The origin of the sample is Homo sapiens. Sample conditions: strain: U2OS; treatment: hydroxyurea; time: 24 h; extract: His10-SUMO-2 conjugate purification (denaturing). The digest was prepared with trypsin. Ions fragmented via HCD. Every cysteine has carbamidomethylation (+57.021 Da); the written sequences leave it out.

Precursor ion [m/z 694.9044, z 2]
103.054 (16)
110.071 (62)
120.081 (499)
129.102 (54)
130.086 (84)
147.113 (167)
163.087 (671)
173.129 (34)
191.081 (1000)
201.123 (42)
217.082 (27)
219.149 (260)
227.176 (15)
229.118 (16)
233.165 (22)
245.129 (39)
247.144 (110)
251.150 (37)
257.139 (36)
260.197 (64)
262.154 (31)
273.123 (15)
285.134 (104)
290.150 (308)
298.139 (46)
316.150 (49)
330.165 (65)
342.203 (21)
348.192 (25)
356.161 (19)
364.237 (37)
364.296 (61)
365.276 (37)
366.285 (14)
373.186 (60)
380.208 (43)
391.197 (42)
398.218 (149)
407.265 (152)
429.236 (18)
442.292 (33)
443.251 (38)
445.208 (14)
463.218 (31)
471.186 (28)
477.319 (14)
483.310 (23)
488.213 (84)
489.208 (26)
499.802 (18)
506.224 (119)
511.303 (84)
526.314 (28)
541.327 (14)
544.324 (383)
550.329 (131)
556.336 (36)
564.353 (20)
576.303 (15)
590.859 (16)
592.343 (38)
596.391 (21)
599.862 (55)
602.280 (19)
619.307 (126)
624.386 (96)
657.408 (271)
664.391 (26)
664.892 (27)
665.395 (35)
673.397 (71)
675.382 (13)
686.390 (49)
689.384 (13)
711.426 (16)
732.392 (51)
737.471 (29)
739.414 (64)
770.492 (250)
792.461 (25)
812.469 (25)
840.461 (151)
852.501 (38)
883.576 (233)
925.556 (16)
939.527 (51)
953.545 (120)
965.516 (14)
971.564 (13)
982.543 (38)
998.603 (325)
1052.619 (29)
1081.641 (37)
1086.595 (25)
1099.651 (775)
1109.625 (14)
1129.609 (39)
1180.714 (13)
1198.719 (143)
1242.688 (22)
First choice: [Carbamyl]-FVTDLLLHFIK
Chance of being right: 99%
Mods: carbamylation on the N-terminus
Theoretical neutral mass: 1387.7864 Da
Mass error: +5.7 ppm
Protein match: PH-interacting protein (PHIP, Q8WWQ0)
Location: 1251-1261
Protein's organism: Homo sapiens
Annotated peaks:
- Imm-H, 110.07
- Imm-F, 120.08
- y1-H2O, 129.10
- y1-NH3, 130.09
- y1, 147.11
- a1, 163.09
- int VT-CO, 173.13
- b1, 191.08
- int VT, 201.12
- int TD, 217.08
- int LL, 227.18
- int DL, 229.12
- int LH, 251.15
- int HF-CO, 257.14
- y2, 260.20
- a2, 262.15
- int HF, 285.13
- b2, 290.15
- int VTD-H2O, 298.14
- int VTD, 316.15
- int TDL, 330.17
- int DLL, 342.20
- int LLH, 364.24
- b3-H2O, 373.19
- b3, 391.20
- int LHF, 398.22
- y3, 407.27
- int VTDL, 429.24
- y7(2+), 442.29
- int TDLL, 443.25
- int LLLH, 477.32
- b4-H2O, 488.21
- y8(2+), 499.80
- b4, 506.22
- int LLHF, 511.30
- y4-H2O, 526.31
- y9-H2O(2+), 541.33
- y4, 544.32
- y9(2+), 550.33
- y10-H2O(2+), 590.86
- y10(2+), 599.86
- b5, 619.31
- y5, 657.41
- prec-NH3(2+), 686.39
- b6, 732.39
- y6, 770.49
- y7, 883.58
- b8, 982.54
- y8, 998.60
- y9-H2O, 1081.64
- y9, 1099.65
- b9, 1129.61
- y10-H2O, 1180.71
- y10, 1198.72
- b10, 1242.69